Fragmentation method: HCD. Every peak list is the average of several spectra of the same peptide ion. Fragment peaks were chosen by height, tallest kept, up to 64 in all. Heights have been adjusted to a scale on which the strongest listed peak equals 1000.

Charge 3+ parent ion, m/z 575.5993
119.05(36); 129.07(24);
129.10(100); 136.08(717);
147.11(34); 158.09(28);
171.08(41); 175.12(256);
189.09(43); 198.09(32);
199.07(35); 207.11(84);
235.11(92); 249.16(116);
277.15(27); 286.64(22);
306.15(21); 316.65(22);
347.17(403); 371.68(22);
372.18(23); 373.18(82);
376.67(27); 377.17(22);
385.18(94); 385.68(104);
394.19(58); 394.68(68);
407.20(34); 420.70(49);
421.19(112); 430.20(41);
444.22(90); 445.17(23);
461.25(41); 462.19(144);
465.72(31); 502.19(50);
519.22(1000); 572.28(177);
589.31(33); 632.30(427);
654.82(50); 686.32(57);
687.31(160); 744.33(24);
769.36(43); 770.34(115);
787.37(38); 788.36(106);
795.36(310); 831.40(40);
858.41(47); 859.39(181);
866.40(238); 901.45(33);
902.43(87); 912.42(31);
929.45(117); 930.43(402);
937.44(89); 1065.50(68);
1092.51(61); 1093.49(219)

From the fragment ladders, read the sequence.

The 3+ precursor at m/z 575.5993 corresponds to a neutral mass of 1723.776 Da.

From a start of water plus a proton (19.018), the y ions read from the C-terminal end:
y1 175.12: +156.10 = R
y3 347.17: +172.05 = a gap, perhaps D + G
y4 462.19: +115.02 = a gap consistent with D
y5 519.22: +57.03 = G
y6 632.30: +113.08 = L/I
y7 795.36: +163.06 = Y
y8 866.40: +71.04 = A
y9 937.44: +71.04 = A
Delta mass, final y ion to intact peptide (MH+): 787.34 = residues not identified by this step

b series, read from the N-terminus, beginning at a proton (1.007):
b 373.18: +372.17 = a gap consistent with W + W
b 444.22: +71.04 = A
b 572.28: +128.06 = Q
b 687.31: +115.03 = a gap consistent with D
b 788.36: +101.05 = T
b 859.39: +71.03 = A
b 930.43: +71.04 = A
b 1093.49: +163.06 = Y

These singly charged ions give only part of the sequence: [372.17 Da]AQ[115.03 Da]TAAYLG[115.02 Da][172.05 Da]R. Any L could be I.

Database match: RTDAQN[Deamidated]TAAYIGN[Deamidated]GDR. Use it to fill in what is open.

Gap 372.17 -> RTD (372.176)
Gap 115.03 -> N[Deamidated] (115.027)
Gap 115.02 -> N[Deamidated] (115.027)
Gap 172.05 -> GD (172.048)
Its calculated mass is 1723.776 Da, and the precursor gives 1723.776.

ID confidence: 99%
Assignments: imm. Y at 136.08, y1-NH3 at 158.09, y1 at 175.12, int AY-CO at 207.11, int AY at 235.11, int YI-CO at 249.16, int YI at 277.15, b5^2 at 286.64, int AAY at 306.15, y6^2 at 316.65, y3 at 347.17, b3 at 373.18, b7-H2O^2 at 385.68, b7^2 at 394.68, int TAAY at 407.20, b8-H2O^2 at 421.19, b8^2 at 430.20, b4 at 444.22, y4-NH3 at 445.17, y4 at 462.19, b9^2 at 465.72, y5-NH3 at 502.19, y5 at 519.22, b5 at 572.28, y6 at 632.30, b6 at 687.31, b7-H2O at 770.34, b7 at 788.36, y7 at 795.36, a8 at 831.40, b8 at 859.39, y8 at 866.40, a9 at 902.43, b9-H2O at 912.42, b9 at 930.43, y9 at 937.44, a10 at 1065.50, b10 at 1093.49